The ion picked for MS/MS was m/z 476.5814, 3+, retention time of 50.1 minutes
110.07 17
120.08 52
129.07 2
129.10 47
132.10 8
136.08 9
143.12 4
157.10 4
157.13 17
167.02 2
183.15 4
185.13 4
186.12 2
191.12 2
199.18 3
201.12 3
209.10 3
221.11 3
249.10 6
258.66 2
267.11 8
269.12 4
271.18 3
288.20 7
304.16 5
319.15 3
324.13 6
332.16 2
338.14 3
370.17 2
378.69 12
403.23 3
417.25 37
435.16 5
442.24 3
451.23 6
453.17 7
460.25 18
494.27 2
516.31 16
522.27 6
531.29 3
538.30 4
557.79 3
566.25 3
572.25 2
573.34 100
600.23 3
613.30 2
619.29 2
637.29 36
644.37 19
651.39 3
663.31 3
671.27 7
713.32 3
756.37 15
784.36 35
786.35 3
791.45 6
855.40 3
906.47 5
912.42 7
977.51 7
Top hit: AIEHADFAGVERL
Conf.: 0.99
Modifications: none; Theoretical neutral mass: 1426.7205 Da; Precursor mass error: +1.3 ppm; Explained intensity: 81%; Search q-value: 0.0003; Protein match: T-complex protein 1 subunit beta (CCT2, P78371); Species: Homo sapiens; Precursor neutral mass: 1426.722 Da; Order not fixed by the main ion series: A1-I2
Identified fragments:
| m/z | ion |
|---|---|
| 573.34 | y5 |
| 120.08 | Imm-F |
| 129.10 | internal GV-CO |
| 417.25 | y3 |
| 637.29 | b6 |
| 784.36 | b7 |
| 644.37 | y6 |
| 110.07 | Imm-H |
| 157.13 | a2 |
| 516.31 | y4 |
| 756.37 | a7 |
| 267.11 | internal EH |
| 132.10 | y1 |
| 977.51 | y9 |
| 912.42 | b9 |
| 288.20 | y2 |
| 453.17 | internal EHAD |
| 249.10 | internal EH-H2O |
| 451.23 | b4 |
| 324.13 | internal HAD |
| 791.45 | y7 |
| 522.27 | b5 |
| 906.47 | y8 |
| 157.10 | internal GV |
| 185.13 | b2 |
| 557.79 | y10^2 |
| 271.18 | y2-NH3 |
| 442.24 | internal GVER |
| 855.40 | b8 |
| 338.14 | internal EHA |
| 319.15 | b6^2 |
| 209.10 | internal HA |
| 129.07 | internal AG |
| 494.27 | a5 |
| 613.30 | y11-H2O^2 |
| 258.66 | y4^2 |
| 619.29 | b6-H2O |

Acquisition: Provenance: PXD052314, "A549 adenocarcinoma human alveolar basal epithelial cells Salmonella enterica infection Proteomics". The study's record names Escherichia coli and Homo sapiens. Experimental condition: strain: A549; material: cells. Proteolytic digestion was not part of the sample preparation. Instrument: Orbitrap Exploris 480; fragmentation: HCD.